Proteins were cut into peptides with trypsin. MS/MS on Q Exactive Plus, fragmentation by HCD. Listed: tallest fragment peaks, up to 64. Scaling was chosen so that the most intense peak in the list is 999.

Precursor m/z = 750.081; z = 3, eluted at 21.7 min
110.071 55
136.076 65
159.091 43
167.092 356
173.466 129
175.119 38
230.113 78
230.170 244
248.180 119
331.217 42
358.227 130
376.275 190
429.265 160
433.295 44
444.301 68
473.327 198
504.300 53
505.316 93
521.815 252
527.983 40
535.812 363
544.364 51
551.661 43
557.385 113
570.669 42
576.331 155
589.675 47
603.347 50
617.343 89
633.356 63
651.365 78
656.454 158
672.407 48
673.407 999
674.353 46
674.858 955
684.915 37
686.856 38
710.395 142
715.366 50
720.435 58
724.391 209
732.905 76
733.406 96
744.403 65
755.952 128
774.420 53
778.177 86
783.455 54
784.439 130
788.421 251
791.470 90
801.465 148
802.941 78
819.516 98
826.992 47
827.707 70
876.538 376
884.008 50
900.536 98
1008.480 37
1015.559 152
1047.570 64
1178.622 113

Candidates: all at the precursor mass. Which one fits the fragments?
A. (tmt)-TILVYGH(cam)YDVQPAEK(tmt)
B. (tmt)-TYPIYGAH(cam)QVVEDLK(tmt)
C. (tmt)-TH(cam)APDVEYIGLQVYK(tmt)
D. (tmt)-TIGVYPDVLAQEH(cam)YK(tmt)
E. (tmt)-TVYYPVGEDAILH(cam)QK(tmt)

Answer: A ((tmt)-TILVYGH(cam)YDVQPAEK(tmt)). Compare the matched b and y ions: 20 for A, 2 for B, 2 for C, 4 for D and 2 for E.

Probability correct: 90%
Interpreted peaks: y4 at 673.407, b9(2+) at 674.858, b6 at 876.538, b7(2+) at 535.812, b11(2+) at 788.421, cleaved tag at 230.170, b10(2+) at 724.391, y1 at 376.275, b4 at 656.454, y7 at 1015.559, y5 at 801.465, y5-17 at 784.439, b3 at 557.385, y8 at 1178.622, y6 at 900.536, b5 at 819.516, y2 at 505.316, b8(2+) at 617.343, b2 at 444.301, imm(Y) at 136.076, precursor-17(3+) at 744.403, imm(H) at 110.071, y5-18 at 783.455, y10(2+) at 715.366, b1 at 331.217, y9(2+) at 686.856